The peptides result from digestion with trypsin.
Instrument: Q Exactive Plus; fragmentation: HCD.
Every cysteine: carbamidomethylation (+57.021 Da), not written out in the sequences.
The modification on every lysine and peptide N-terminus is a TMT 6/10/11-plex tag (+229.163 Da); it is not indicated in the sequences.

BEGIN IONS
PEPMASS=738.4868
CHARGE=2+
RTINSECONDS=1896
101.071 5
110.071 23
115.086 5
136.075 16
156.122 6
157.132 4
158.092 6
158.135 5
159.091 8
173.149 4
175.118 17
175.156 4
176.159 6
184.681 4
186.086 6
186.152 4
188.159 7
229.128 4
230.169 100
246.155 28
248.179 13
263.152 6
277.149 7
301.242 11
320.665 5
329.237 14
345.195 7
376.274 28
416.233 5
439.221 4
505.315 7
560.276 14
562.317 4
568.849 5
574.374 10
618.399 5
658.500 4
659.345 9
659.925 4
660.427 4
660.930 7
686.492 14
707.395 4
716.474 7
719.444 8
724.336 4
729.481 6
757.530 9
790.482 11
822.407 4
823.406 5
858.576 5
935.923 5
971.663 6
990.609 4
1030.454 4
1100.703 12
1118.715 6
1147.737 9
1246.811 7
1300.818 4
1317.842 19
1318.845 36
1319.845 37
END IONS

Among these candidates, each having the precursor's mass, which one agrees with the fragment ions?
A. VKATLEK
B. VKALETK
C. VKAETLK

A (VKATLEK).

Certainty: 0.99
Labelled peaks: intact tag (230.169); y1 (376.274); b2 (686.492); b1 (329.237); b6 (1100.703); a1 (301.242); y5 (790.482); y6²⁺ (574.374); y6 (1147.737); b3 (757.530); y4 (719.444); y2 (505.315); prec-H2O²⁺ (729.481); b5 (971.663); b4 (858.576); y3 (618.399); a2 (658.500)